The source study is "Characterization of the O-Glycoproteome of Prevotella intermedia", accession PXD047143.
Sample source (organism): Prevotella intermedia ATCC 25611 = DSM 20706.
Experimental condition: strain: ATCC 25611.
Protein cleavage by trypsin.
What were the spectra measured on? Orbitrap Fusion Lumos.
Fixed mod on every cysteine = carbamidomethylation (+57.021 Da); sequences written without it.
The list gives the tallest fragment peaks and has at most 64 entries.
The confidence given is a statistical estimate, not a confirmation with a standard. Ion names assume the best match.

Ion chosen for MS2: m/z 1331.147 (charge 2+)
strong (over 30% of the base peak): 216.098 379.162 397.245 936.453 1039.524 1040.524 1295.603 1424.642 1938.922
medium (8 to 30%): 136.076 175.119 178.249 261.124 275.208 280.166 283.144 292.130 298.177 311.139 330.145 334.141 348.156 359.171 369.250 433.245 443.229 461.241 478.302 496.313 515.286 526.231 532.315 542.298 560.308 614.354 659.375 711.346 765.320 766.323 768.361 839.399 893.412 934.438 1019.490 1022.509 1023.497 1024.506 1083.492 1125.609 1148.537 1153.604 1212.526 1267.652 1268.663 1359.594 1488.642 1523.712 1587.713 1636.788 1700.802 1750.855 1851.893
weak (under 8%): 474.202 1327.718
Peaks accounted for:
m/z 936.453: y9+
m/z 216.098: internal GGT
m/z 379.162: internal TNY
m/z 1424.642: y13-CH4SO+
m/z 1938.922: y18-CH4SO+
m/z 397.245: internal PSIV
m/z 1295.603: y12-CH4SO+
m/z 443.229: b4-H2O+
m/z 1523.712: y14-CH4SO+
m/z 560.308: b5+
m/z 532.315: a5+
m/z 298.177: internal PSI
m/z 348.156: b3+
m/z 1019.490: y10-CH4SO+
m/z 1488.642: y13+
m/z 136.076: immonium Y
m/z 1587.713: y14+
m/z 1851.893: y17-CH4SO+
m/z 330.145: b3-H2O+
m/z 461.241: b4+
m/z 280.166: internal PSI-H2O
m/z 496.313: internal PSIVV
m/z 1083.492: y10+
m/z 768.361: y7+
m/z 1148.537: y11-CH4SO+
m/z 1359.594: y12+
m/z 1636.788: y15-CH4SO+
m/z 1212.526: y11+
m/z 433.245: a4+
m/z 175.119: y1+
m/z 659.375: b6+
m/z 542.298: b5-H2O+
m/z 839.399: y8+
m/z 1700.802: y15+
m/z 261.124: b2+
m/z 711.346: y6+
Best match: YPSIVVSTNLVEFEM[Oxidation]PAGGTTNYR
Confidence: almost certain, 99%
Elemental formula: C118H181N29O39S; Matched intensity: 64%; Bonds covered: 16 of 23; Protein match: Cell surface protein (CUC04_06505, A0A2G9II70); Location: 216-239